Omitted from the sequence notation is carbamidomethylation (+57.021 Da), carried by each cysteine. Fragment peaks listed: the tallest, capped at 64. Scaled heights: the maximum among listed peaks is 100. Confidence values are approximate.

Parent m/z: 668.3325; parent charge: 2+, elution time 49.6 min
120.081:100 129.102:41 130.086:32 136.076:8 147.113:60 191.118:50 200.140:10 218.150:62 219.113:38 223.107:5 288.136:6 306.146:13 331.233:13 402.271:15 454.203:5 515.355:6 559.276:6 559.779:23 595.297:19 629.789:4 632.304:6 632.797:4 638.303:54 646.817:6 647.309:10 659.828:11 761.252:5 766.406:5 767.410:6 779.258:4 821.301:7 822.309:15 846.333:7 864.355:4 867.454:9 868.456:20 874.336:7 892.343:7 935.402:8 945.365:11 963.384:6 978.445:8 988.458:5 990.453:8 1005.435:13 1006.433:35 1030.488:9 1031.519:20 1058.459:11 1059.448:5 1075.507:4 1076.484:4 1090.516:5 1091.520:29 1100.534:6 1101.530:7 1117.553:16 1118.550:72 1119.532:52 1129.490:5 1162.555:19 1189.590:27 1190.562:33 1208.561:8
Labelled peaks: [(120.081, "Imm-F"), (129.102, "y1-H2O"), (130.086, "y1-NH3"), (136.076, "Imm-Y"), (147.113, "y1"), (191.118, "a2"), (200.140, "y2-H2O"), (218.150, "y2"), (219.113, "b2"), (288.136, "b3-H2O"), (306.146, "b3"), (331.233, "y3"), (402.271, "y4"), (515.355, "y5"), (559.276, "y10++"), (766.406, "y7"), (821.301, "b7"), (867.454, "y8"), (1005.435, "b9"), (1117.553, "y10")]
Peptide: FASYTNDIALAK + a sodium ion in place of a proton (+21.982 Da) (site open)
Conf.: 90%
Also possible: none

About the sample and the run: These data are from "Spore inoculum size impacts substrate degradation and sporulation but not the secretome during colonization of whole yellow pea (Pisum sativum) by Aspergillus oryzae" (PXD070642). Species in the dataset: Lathyrus oleraceus and Aspergillus oryzae RIB40. Aqueous extracts of colonized peas; SDC lysis, TCEP/CAA reduction-alkylation, Lys-C/trypsin digestion, C18 cleanup; nanoLC C18 85 min gradient, Orbitrap Exploris 480 DDA HCD, technical triplicates. Sample details: material: aqueous extract of colonized pea; time: 7 days; medium: whole yellow pea (solid-state fermentation). Digestion was done with trypsin. MS instrument: Orbitrap Exploris 480.